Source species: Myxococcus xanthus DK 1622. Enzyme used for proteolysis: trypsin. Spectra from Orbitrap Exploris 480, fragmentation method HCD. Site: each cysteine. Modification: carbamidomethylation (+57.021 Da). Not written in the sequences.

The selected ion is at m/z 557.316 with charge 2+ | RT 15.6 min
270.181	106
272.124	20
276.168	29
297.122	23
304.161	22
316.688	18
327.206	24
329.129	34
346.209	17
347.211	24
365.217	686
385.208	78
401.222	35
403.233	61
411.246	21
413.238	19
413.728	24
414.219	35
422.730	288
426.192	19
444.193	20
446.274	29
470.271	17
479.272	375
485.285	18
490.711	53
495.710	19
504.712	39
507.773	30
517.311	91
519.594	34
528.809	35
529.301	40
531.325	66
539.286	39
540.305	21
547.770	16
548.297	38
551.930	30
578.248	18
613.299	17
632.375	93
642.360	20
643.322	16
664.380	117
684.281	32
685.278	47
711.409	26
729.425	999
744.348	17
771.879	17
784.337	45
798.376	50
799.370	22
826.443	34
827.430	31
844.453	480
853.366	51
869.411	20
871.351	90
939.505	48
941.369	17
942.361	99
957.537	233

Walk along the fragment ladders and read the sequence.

The neutral mass is 1112.617 Da for the 2+ precursor at m/z 557.316.

y series, C-terminal residue first, counted from water plus a proton (19.018):
y2 304.161: +285.143 = perhaps E + R, or V + W (order unknown)
y3 403.233: +99.072 = V
y4 531.325: +128.092 = K
y5 632.375: +101.050 = T
y6 729.425: +97.050 = P
y7 844.453: +115.028 = D
y8 957.537: +113.084 = L/I
The whole peptide (MH+) lies 156.09 above the last y ion, matching perhaps R, or G + V (order unknown)

Stepping through the b ions from the N-terminus, beginning from a proton (1.007):
b? 270.181: +269.174 = perhaps L/I + R (order unknown)
b? 385.208: +115.027 = D
b? 711.409: +326.201 = a gap (residues unknown)
Gap from the last b ion to MH+ - H2O: 384.21 = a gap (residues unknown)

These singly charged ions give only part of the sequence: <gap 156.09>LDPTKV<gap 285.143>. Read L as L or I.

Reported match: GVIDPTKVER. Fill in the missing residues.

156.09 = GV (calculated 156.090)
285.143 = ER (calculated 285.144)
Its calculated mass is 1112.619 Da, and the precursor gives 1112.617.

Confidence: 99%
Annotated peaks: y2 +ER (304.16), y3 +V (403.23), y4 +K (531.33), y5 +T (632.38), y5++ (316.69), y6 +P (729.43), y6++ (365.22), y7 +D (844.45), y7++ (422.73), y8 +I (957.54), y8++ (479.27), y9++ +V (528.81), b3 +GVI (270.18), b4 +D (385.21), b7 +PTK (711.41), y7-H2O (826.44), y7-NH3 (827.43), y7-H2O++ (413.73), y7-NH3++ (414.22), y8-H2O++ (470.27)